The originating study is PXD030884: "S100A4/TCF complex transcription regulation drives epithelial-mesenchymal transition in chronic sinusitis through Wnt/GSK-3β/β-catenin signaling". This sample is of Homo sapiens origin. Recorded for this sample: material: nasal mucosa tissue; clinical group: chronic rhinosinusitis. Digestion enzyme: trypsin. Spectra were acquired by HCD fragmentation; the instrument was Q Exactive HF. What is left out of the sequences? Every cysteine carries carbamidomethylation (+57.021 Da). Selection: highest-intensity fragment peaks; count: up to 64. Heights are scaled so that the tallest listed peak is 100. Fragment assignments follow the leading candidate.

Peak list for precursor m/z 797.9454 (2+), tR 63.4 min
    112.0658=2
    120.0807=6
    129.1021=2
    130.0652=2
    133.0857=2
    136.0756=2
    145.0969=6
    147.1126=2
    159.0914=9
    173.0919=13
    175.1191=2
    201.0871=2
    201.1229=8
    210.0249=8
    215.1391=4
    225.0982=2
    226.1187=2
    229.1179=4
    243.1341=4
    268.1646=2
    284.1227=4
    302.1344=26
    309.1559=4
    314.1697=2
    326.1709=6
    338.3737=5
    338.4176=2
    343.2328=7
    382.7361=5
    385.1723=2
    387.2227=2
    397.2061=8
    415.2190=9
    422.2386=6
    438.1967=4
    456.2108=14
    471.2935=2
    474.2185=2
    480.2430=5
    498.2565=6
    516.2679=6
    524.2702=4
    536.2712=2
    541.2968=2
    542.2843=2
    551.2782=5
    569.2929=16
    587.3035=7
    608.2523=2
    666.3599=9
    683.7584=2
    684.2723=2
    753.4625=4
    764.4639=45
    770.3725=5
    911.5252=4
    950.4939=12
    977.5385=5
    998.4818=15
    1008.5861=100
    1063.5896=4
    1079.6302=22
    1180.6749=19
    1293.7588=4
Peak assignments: 120.0807 F immonium | 129.1021 y1-H2O | 145.0969 a2 | 147.1126 y1 | 173.0919 b2 | 201.0871 int AE | 215.1391 int LT | 226.1187 int GAP | 243.1341 int EL | 268.1646 int APV | 284.1227 b3-H2O | 302.1344 b3 | 314.1697 int AEL | 343.2328 y3 | 382.7361 y8++ | 387.2227 a4 | 397.2061 b4-H2O | 415.2190 b4 | 422.2386 int PPVGA | 471.2935 y5 | 498.2565 b5-H2O | 516.2679 b5 | 569.2929 b6-H2O | 587.3035 b6 | 764.4639 y8 | 911.5252 y9 | 1008.5861 y10 | 1079.6302 y11 | 1180.6749 y12 | 1293.7588 y13
Top candidate: TAELTAPFPPVGAPVK (99%)
Mods: none
Calculated monoisotopic mass: 1593.8766 Da
Matched intensity: 68%
Protein match: Collagen alpha-1(VIII) chain (COL8A1, P27658)
Location: 619-634